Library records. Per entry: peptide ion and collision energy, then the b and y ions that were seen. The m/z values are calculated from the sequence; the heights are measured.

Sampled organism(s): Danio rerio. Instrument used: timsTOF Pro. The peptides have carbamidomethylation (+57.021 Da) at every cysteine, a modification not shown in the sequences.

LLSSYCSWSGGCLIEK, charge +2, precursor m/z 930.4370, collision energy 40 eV
227.175,632 (b2)
276.155,700 (y2)
314.207,999 (b3)
389.239,230 (y3)
401.239,138 (b4)
502.324,264 (y4)
564.303,299 (b5)
662.354,562 (y5)
719.376,539 (y6)
724.333,448 (b6)
776.397,230 (y7)
811.365,402 (b7)
863.429,126 (y8)
1049.508,126 (y9)
1136.541,207 (y10)
1296.571,264 (y11)
1546.667,207 (y13)

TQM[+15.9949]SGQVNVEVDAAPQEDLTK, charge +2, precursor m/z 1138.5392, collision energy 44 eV
248.160,698 (y2)
361.245,207 (y3)
377.149,377 (b3)
464.181,189 (b4)
476.271,415 (y4)
521.202,905 (b5)
649.261,716 (b6)
748.329,490 (b7)
830.425,999 (y7)
862.372,528 (b8)
901.463,980 (y8)
961.441,848 (b9)
972.500,434 (y9)
1087.527,189 (y10)
1090.483,377 (b10)
1189.552,603 (b11)
1304.579,339 (b12)
1375.616,547 (b13)
1446.653,415 (b14)

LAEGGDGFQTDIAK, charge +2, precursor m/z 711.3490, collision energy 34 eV
218.150,278 (y2)
314.171,266 (b3)
331.234,999 (y3)
371.193,468 (b4)
428.214,114 (b5)
446.261,645 (y4)
543.241,619 (b6)
547.309,607 (y5)
600.262,126 (b7)
675.367,392 (y6)
747.331,721 (b8)
822.436,519 (y7)
879.457,455 (y8)
994.484,544 (y9)
1051.505,152 (y10)
1091.464,266 (b11)
1108.527,152 (y11)
1237.570,531 (y12)
1308.607,114 (y13)

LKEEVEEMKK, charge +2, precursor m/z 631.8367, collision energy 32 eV
242.186,354 (b2)
275.208,387 (y2)
371.229,500 (b3)
406.248,177 (y3)
500.271,870 (b4)
535.291,758 (y4)
599.340,693 (b5)
664.333,161 (y5)
728.383,870 (b6)
763.402,677 (y6)
857.425,580 (b7)
892.444,999 (y7)
988.466,354 (b8)
1021.487,322 (y8)
1149.582,709 (y9)